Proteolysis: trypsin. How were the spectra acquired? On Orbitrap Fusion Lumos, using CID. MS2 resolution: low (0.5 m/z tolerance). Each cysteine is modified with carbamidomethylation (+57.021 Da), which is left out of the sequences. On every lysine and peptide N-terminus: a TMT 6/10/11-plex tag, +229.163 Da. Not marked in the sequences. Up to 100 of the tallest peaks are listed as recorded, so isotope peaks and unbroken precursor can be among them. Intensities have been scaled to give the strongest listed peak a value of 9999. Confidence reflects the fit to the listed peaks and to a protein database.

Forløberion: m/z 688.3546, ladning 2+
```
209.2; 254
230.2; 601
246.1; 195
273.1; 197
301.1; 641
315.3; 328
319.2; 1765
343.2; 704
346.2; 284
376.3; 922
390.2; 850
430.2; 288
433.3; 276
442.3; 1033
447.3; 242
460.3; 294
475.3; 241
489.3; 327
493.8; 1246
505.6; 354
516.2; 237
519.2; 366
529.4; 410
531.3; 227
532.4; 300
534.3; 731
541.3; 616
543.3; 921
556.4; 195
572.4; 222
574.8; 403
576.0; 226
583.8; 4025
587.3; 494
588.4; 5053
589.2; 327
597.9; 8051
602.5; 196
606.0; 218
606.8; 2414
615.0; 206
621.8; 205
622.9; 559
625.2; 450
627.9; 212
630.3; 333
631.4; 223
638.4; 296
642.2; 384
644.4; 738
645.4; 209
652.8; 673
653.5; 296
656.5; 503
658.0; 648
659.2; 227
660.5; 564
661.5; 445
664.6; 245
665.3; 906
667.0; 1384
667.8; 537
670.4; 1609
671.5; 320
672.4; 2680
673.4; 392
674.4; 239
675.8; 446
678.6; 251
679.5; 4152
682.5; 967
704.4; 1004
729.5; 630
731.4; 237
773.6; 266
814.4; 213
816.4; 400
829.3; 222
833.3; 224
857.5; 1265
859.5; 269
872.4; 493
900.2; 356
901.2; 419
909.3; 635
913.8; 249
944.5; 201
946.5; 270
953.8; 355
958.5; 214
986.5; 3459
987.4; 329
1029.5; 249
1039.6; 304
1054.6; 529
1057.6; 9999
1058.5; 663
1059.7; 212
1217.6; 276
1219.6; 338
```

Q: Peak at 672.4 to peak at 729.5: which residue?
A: Here the gap is 57.1, a match for glycine (G) with its residue mass of 57.0.

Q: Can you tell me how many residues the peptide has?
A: Residues: 10.

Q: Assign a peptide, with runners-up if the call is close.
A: SLLEGQEAHY [confident, 99%]

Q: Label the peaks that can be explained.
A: y2-H2O 301.1 | y2 319.2 | y3 390.2 | b2 430.2 | y4 519.2 | b3 543.3 | b9++ 597.9 | a4 644.4 | b4 672.4 | b4 13C 673.4 | prec-H2O++ 679.5 | y6 704.4 | b5 729.5 | y7 833.3 | b6 857.5 | y8 946.5 | a7 958.5 | b7 986.5 | b7 13C 987.4 | b8-H2O 1039.6 | b8 1057.6 | b8 13C 1058.5

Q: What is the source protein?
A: Keratin, type I cytoskeletal 19 (Krt19, Q63279), residues 385 to 394; number of other genes with the same peptide: 1.

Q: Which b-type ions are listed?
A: b2, b3, b4, b5, b6, b7, b8 and b9.

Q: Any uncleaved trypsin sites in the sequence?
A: Count: 0.

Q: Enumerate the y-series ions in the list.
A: y2, y3, y4, y6, y7 and y8.